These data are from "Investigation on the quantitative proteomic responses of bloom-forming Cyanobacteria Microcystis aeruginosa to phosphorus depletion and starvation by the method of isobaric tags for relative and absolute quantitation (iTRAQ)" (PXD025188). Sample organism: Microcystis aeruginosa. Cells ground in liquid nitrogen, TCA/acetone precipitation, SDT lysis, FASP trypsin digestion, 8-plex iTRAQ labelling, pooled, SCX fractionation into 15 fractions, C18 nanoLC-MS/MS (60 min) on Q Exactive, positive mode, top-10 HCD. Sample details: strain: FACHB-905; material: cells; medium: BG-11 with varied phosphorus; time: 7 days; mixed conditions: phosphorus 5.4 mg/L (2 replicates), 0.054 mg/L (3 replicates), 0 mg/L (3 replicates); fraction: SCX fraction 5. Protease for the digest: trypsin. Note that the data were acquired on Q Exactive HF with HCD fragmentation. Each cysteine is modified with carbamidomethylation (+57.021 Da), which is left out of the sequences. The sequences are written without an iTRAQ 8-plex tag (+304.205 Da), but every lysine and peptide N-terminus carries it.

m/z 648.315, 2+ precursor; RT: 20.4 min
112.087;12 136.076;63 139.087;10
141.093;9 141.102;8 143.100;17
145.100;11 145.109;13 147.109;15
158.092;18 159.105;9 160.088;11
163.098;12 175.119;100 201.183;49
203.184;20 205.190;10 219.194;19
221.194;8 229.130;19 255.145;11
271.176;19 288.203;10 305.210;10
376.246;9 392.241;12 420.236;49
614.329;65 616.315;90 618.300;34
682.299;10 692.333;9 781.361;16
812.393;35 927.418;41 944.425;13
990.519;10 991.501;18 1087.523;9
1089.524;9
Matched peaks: 112.087 = Imm-R-NH3 | 136.076 = Imm-Y | 158.092 = y(1)-NH3 | 175.119 = y(1) | 271.176 = y(2)-NH3 | 288.203 = y(2) | 305.210 = tag ion | 392.241 = a(1) | 420.236 = b(1) | 614.329 = y(4) | 616.315 = parent-CH4SO++ | 618.300 = b(3)-CH4SO | 682.299 = b(3) | 781.361 = b(4)-CH4SO | 812.393 = y(6)-CH4SO | 944.425 = b(5)-CH4SO
Best match: DM(ox)DYYLR (confidence 99%)
Modifications: oxidation on M2 | Monoisotopic mass: 1294.6170 Da | Matched intensity: 61% | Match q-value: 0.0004 | Neutral mass: 1294.615 Da | Order not fixed by the main ion series: M2-D3